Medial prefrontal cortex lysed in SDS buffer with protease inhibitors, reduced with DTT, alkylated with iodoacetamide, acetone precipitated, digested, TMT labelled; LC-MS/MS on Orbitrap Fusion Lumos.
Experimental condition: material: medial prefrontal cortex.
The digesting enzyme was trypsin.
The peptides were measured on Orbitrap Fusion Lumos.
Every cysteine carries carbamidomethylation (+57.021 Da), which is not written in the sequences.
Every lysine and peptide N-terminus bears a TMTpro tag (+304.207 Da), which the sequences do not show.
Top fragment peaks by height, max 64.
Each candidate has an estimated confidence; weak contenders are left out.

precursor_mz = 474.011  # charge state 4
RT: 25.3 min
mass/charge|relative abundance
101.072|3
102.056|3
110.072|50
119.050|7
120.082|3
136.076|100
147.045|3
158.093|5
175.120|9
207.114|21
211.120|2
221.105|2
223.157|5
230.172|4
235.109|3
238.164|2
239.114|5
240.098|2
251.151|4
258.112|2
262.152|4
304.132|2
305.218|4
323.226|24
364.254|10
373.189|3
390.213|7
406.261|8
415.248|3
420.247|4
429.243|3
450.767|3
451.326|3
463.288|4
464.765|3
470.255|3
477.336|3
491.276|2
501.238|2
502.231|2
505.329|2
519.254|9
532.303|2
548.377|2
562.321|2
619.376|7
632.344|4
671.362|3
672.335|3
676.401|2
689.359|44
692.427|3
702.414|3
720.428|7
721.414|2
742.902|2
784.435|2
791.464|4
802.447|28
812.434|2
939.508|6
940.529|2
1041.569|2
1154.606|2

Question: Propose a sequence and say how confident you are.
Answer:
1. YASINTHLGIEQSR (confident)

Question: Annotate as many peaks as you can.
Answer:
101.072 imm. Q
102.056 imm. E
110.072 imm. H
136.076 imm. Y
158.093 y1-NH3
175.120 y1
211.120 int(TH-CO)
221.105 int(TH-H2O)
223.157 int(HL-CO)
239.114 int(TH)
240.098 int(EQ-H2O)
251.151 int(HL)
258.112 int(EQ)
262.152 y2
305.218 intact tag
373.189 y3-NH3
390.213 y3
470.255 y8 2+
501.238 y4-H2O
502.231 y4-NH3
519.254 y4
632.344 y5
671.362 y6-H2O
672.335 y6-NH3
689.359 y6
721.414 b4-H2O
784.435 y7-H2O
802.447 y7
939.508 y8
1154.606 y10